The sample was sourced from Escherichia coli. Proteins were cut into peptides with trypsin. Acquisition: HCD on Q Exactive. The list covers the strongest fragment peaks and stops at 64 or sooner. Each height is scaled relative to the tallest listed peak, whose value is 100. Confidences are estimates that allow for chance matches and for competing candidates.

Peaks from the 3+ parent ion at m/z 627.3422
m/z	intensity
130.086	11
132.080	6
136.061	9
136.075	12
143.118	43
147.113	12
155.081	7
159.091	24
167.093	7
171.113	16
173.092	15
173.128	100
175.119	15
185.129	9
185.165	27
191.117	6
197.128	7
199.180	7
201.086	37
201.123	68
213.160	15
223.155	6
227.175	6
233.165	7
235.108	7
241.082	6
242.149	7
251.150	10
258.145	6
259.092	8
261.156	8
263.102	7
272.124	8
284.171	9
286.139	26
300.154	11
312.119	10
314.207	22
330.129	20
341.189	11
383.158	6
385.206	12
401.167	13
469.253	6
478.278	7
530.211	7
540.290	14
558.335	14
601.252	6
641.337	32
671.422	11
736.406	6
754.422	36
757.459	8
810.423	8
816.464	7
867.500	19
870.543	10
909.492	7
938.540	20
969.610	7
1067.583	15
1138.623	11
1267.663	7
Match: SLLVAEEAEAILTAQGHK (very strong)
Mods: none
Chemical formula: C82H138N22O28
Error: -0.2 ppm
Explained intensity: 71%
Bonds covered: 14 of 17
Source protein: Uncharacterized protein YqcA (yqcA, P65368)
Position in protein: 15-32
Precursor neutral mass: 1879.005 Da
Peaks accounted for: 147.113 -> y1, 284.171 -> y2, 341.189 -> y3, 469.253 -> y4, 540.290 -> y5, 641.337 -> y6, 754.422 -> y7, 867.500 -> y8, 938.540 -> y9, 1067.583 -> y10, 1138.623 -> y11, 1267.663 -> y12, 201.123 -> b2, 314.207 -> b3, 130.086 -> y1-NH3, 736.406 -> y7-H2O, 173.128 -> a2, 143.118 -> int(VA-CO), 155.081 -> int(TA-H2O), 171.113 -> int(VA), 173.092 -> int(TA), 185.129 -> int(AI), 185.165 -> int(LV-CO), 199.180 -> int(LL-CO), 201.086 -> int(AE), 213.160 -> int(LV), 227.175 -> int(LL), 241.082 -> int(EE-H2O), 259.092 -> int(EE), 272.124 -> int(AEA), 300.154 -> int(VAE), 312.119 -> int(AEE-H2O), 330.129 -> int(AEE), 385.206 -> int(AEAI), 401.167 -> int(AEEA)